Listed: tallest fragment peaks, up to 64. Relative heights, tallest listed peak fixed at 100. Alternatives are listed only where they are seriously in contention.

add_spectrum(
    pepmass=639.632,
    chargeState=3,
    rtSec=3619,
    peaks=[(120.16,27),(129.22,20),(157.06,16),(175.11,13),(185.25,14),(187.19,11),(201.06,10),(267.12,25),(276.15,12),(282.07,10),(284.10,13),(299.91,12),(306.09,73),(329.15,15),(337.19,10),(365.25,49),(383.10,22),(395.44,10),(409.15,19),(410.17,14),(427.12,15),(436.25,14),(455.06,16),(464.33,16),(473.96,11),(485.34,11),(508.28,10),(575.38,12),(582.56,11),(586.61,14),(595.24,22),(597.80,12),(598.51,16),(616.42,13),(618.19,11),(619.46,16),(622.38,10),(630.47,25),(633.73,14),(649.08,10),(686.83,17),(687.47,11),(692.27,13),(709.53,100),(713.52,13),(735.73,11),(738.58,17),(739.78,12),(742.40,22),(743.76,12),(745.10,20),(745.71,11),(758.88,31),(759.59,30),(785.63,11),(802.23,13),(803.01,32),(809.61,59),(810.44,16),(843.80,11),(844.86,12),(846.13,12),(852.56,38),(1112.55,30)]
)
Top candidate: EGLTVFRDQEFSSDMR - 0.99
Modifications: none
Chemical formula: C81H125N23O29S
Calculated mass: 1915.8734 Da
Bond coverage: 10 of 15
Observed mass: 1915.874 Da
Order not shown by the fragments: E1-G2, F6-Q9, S13-D14
Fragment annotation: Imm-F 120.16, y1-H2O+ 157.06, y1+ 175.11, b2+ 187.19, b3-H2O+ 282.07, y2+ 306.09, b4-H2O+ 383.10, y7++ 436.25, y4+ 508.28, y5+ 595.24, parent-H2O+++ 633.73, y11++ 709.53, y6+ 742.40, y12++ 758.88, y13++ 809.61

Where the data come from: Derived from Methylorubrum extorquens PA1. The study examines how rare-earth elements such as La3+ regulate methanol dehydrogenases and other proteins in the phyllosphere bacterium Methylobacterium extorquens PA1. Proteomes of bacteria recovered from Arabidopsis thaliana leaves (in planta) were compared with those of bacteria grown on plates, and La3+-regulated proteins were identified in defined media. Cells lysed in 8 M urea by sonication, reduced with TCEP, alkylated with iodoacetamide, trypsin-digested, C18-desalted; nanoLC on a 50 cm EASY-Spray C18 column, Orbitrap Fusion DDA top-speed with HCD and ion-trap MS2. Recorded for this sample: strain: PA1; material: bacterial cells. Proteolytic enzyme: trypsin. Precursors were fragmented using HCD; instrument: Orbitrap Fusion. Fragments were measured at unit resolution, so match them within 0.5 m/z.